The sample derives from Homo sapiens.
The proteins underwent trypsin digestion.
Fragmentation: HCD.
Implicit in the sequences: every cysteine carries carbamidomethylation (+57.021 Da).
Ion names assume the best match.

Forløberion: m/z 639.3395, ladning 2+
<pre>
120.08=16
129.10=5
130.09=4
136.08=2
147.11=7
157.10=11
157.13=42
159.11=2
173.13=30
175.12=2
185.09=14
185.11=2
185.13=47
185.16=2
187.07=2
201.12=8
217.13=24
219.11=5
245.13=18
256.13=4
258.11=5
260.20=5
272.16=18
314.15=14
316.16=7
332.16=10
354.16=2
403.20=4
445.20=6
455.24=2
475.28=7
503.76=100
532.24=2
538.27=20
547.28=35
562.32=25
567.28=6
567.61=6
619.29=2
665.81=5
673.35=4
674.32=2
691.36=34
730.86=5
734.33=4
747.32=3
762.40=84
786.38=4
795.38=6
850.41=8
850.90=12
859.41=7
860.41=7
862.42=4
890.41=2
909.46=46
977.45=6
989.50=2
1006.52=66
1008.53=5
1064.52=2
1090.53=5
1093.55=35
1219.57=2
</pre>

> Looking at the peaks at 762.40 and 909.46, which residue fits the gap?
Difference 147.06, in line with phenylalanine (F) (residue mass 147.07).

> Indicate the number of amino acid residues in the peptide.
Length: 12 residues.

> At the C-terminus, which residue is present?
Lysine, written K.

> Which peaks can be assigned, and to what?
y1 = 147.11, y2 = 260.20, y4 = 475.28, y5 = 562.32, y6 = 691.36, y7 = 762.40, y8 = 909.46, y8²⁺ = 455.24, y9 = 1006.52, y9²⁺ = 503.76, y10 = 1093.55, y10²⁺ = 547.28, b2 = 185.13, b3 = 272.16, b9 = 890.41, y1-H2O = 129.10, y1-NH3 = 130.09, y6-H2O = 673.35, y9-NH3 = 989.50, y10-H2O²⁺ = 538.27, a2 = 157.13, SP-CO internal = 157.10, LS-CO internal = 173.13, SP internal = 185.09, LS internal = 201.12, PF-CO internal = 217.13, FA internal = 219.11, PF internal = 245.13, SPF-H2O internal = 314.15, PFA internal = 316.16, SPF internal = 332.16, SPFA internal = 403.20, PFAE internal = 445.20, PFAES internal = 532.24, imm(F) = 120.08

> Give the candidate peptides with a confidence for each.
ALSPFAESSQLK
Confidence in the match: 99%
Other possibilities: none found

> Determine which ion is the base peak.
It is y9²⁺ at m/z 503.76: the last 9 residues (PFAESSQLK), charge 2+.

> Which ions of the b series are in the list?
b2, b3 and b9.